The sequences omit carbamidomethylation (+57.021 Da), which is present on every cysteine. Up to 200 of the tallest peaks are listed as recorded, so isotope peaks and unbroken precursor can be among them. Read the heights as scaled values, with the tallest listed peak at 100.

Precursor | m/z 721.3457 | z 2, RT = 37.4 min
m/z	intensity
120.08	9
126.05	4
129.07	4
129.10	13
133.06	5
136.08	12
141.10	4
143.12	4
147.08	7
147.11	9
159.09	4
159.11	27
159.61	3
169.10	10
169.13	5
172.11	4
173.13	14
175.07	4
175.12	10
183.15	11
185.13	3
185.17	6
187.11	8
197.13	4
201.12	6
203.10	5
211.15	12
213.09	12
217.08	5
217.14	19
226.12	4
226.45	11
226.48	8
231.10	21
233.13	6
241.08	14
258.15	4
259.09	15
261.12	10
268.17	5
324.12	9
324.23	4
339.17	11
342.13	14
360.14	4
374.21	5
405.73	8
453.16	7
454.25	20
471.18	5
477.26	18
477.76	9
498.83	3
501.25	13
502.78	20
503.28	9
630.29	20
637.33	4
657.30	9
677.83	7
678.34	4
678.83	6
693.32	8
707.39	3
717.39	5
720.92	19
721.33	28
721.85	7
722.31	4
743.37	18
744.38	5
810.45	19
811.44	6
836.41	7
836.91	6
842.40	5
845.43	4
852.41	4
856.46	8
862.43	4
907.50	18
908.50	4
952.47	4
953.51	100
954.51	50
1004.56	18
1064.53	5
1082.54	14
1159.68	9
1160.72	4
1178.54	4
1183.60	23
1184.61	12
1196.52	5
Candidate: EETEPLLEYYR (prob. 99%)
Chemical formula: C65H96N14O23
Calculated mass: 1440.6773 Da
Bonds covered: 8 of 10
Precursor neutral mass: 1440.677 Da
Stretches of unproven order: none
Labelled peaks:
136.08 imm(Y)
175.12 y1
231.10 a2
241.08 b2-H2O
259.09 b2
324.23 internal-PLL
342.13 b3-H2O
360.14 b3
471.18 b4-H2O
477.26 y7++
477.76 y7++ isotope
501.25 y3
630.29 y4
743.37 y5
856.46 y6
953.51 y7
954.51 y7 isotope
1064.53 y8-H2O
1082.54 y8
1183.60 y9
1184.61 y9 isotope
Likely co-fragmented peptide: SIGIEHLKPIAPPPQEALPR [z=3] - b2 201.12, b6 637.33, y7 810.45, y8 907.50, y9 1004.56, b11 1159.68

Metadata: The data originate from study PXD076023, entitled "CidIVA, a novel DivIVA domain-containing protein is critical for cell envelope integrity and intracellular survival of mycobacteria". Sample conditions: organism: Mycobacterium smegmatis; material: cell lysate immunoprecipitate; treatment: anti-FLAG pull-down; time: 12 h growth. The protease used was trypsin. The fragmentation method was HCD, and the measurements were made on orbitrap.